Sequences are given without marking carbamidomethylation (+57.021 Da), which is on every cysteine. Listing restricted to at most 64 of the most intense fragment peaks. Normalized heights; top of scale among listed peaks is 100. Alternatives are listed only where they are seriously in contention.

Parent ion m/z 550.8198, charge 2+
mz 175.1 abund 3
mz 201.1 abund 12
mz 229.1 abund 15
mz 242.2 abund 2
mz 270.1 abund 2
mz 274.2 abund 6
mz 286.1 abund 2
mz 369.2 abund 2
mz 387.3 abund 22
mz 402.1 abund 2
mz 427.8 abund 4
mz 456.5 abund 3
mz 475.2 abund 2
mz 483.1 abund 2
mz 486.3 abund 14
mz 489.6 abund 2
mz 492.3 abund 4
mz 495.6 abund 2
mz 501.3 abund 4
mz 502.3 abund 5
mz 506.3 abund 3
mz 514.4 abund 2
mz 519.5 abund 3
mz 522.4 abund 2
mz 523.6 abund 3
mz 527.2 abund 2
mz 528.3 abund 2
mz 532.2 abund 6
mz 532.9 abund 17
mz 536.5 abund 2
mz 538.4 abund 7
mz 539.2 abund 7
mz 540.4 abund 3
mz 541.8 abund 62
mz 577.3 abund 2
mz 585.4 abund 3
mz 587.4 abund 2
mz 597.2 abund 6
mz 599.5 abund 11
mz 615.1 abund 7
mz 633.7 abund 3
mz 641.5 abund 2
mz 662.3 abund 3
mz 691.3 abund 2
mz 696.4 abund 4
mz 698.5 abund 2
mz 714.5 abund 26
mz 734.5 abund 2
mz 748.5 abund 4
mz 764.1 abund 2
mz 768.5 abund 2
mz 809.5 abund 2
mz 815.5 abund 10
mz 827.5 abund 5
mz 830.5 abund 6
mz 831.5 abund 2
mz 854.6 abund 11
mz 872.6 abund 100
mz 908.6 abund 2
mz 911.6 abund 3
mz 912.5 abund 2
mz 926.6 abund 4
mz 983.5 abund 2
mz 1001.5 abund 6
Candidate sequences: {"VEGTDLVIVR": "secure, 99%"}
Chemical formula: C48H85N13O16 | Calculated mass: 1099.6237 Da | Error: +1.2 ppm | Intensity explained: 72% | Cleavages seen: 8 of 9 | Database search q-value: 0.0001 | Protein: 3-isopropylmalate dehydrogenase (leuB, P65100) | Location: 123-132 | Organism: Staphylococcus aureus | Neutral mass: 1099.625 Da | Order not fixed by the main ion series: V7-I8
Peaks accounted for:
y1 175.1
a2 201.1
b2 229.1
y2 274.2
b3 286.1
b4-H2O 369.2
y3 or b4 387.3
y4 486.3
y9(2+) 501.3
b5 502.3
prec-H2O(2+) 541.8
b6-H2O 597.2
y5 599.5
b7-H2O 696.4
y6 714.5
b8-H2O 809.5
y7 815.5
b8 827.5
y8-H2O 854.6
y8 872.6
b9 926.6
y9-H2O 983.5
y9 1001.5

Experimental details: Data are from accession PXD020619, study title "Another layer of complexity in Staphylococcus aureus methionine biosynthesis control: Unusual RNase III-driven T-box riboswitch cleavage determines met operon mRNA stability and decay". The biological source of the sample is Staphylococcus aureus subsp. aureus str. Newman. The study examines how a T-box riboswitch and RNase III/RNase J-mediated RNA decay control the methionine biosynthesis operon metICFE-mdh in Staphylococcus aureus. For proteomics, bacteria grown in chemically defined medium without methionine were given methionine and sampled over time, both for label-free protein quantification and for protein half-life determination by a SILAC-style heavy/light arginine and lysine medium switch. Peptides were produced with trypsin as the protease. Which fragmentation method? CID. Expect fragment mass errors of up to 0.5 m/z.